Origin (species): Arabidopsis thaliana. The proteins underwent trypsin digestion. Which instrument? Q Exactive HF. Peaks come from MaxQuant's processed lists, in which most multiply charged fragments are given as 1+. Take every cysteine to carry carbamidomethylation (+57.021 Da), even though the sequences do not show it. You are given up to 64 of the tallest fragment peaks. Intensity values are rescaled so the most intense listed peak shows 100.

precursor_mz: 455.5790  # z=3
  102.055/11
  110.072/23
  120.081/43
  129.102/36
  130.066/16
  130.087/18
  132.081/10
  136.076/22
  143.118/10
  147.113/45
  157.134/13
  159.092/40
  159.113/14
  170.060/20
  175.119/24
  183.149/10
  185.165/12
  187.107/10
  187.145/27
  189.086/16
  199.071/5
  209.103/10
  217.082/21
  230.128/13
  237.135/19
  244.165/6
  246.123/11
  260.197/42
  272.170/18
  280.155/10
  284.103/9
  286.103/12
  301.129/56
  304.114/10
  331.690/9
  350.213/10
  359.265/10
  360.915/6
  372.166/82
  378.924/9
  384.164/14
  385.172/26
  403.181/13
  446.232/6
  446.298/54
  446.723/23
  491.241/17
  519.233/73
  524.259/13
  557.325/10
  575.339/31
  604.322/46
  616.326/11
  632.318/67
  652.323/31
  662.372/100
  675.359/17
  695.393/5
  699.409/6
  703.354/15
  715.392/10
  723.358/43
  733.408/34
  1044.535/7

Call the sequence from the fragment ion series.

The uncharged mass of the precursor at m/z 455.5790 (3+) is 1363.715 Da.

The y series is read from the C-terminus and starts from water plus a proton (19.018):
y1 147.113: +128.095 = K
y2 260.197: +113.084 = L/I
y3 359.265: +99.068 = V
y4 446.298: +87.033 = S
y5 575.339: +129.041 = E
y6 662.372: +87.033 = S
y7 733.408: +71.036 = A
Delta mass, final y ion to intact peptide (MH+): 631.31 = a stretch of undetermined residues

b ladder as read from the N-terminus, with a proton (1.007) as the base:
b2 301.129: +300.122 = possibly H + Y, or N + W (order not shown)
b3 372.166: +71.037 = A
b4 519.233: +147.067 = F
b5 632.318: +113.085 = L/I
b6 703.354: +71.036 = A

From these steps alone: {300.122}AFLASESVLK. Each L may be isoleucine.

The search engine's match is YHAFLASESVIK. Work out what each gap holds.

YH weighs 300.122, for the gap of 300.122.
Whole peptide: calculated 1363.714 Da, measured 1363.715.

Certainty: 99%
Fragment matches: 662.372 = y6; 372.166 = b3; 519.233 = b4; 632.318 = b5; 301.129 = b2; 446.298 = y4; 604.322 = a5; 147.113 = y1; 120.081 = immonium F; 260.197 = y2; 129.102 = y1-H2O; 733.408 = y7; 575.339 = y5; 110.072 = immonium H; 136.076 = immonium Y; 217.082 = internal SE; 130.087 = y1-NH3; 675.359 = a6; 491.241 = a4; 189.086 = internal SE-CO; 703.354 = b6; 159.113 = internal SV-CO; 403.181 = internal SESV; 286.103 = internal SES-H2O; 102.055 = immonium E; 304.114 = internal SES; 187.107 = internal SV; 715.392 = y7-H2O; 359.265 = y3; 209.103 = internal HA; 557.325 = y5-H2O; 331.690 = y6(2+); 199.071 = internal SE-H2O